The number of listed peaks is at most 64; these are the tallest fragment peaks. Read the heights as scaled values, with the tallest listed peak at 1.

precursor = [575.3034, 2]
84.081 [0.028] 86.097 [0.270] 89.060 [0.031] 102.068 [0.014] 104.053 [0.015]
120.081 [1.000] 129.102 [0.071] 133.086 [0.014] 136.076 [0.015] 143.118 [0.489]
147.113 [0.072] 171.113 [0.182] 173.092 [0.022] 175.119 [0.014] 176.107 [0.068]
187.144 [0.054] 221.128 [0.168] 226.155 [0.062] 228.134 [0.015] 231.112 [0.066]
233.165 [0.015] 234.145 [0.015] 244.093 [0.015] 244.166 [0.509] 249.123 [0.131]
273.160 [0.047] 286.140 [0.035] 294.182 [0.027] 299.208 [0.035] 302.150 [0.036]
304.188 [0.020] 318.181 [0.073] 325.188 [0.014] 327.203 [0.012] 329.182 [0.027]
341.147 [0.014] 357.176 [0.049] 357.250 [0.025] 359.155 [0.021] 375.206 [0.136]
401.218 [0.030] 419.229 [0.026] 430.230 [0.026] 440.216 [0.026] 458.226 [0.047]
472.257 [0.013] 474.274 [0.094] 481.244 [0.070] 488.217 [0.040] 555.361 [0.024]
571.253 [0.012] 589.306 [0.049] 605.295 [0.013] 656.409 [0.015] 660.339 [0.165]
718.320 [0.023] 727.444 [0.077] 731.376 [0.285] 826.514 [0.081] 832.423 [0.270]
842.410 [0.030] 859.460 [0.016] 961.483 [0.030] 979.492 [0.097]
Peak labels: 147.113 y1 +K, 244.166 y2 +P, 375.206 y3 +M, 474.274 y4 +V, 589.306 y5 +D, 660.339 y6 +A, 731.376 y7 +A, 832.423 y8 +T, 979.492 y9 +F, 171.113 b2 +GL, 318.181 b3 +F, 419.229 b4 +T, 129.102 y1-H2O, 226.155 y2-H2O, 961.483 y9-H2O, 481.244 y9-H2O^2, 401.218 b4-H2O, 472.257 b5-H2O, 143.118 a2, 173.092 int. TA, 221.128 int. FT-CO, 231.112 int. FT-H2O, 249.123 int. FT, 286.140 int. ADV, 357.176 int. AADV, 359.155 int. TAAD, 84.081 immonium K-NH3, 86.097 immonium L/I, 104.053 immonium M, 120.081 immonium F
First choice: GLFTAADVMPK
Probability: 99%
Alternatives: none found
Chemical formula: C52H84N12O15S; Monoisotopic mass: 1148.5900 Da; Mass error: +2.0 ppm; Matched intensity: 83%; From protein: (S)-8-amino-7-oxononanoate synthase BioU (bioU, Q55650); Location: 318-328; Protein's organism: Synechocystis sp.

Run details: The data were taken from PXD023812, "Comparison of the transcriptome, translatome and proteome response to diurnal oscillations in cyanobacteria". This sample is of Synechocystis sp. PCC 6803 substr. GT-I origin. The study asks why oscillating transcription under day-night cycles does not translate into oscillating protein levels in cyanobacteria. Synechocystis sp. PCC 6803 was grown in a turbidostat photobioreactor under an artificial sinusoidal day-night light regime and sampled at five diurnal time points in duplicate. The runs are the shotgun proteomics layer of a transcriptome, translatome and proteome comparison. The sample: strain: PCC 6803 substrain GT-I; material: cells; medium: BG-11; setting: turbidostat photobioreactor, artificial day-night light regime, 7% CO2. Peptides were produced with trypsin as the protease. Measured on Q Exactive HF (HCD).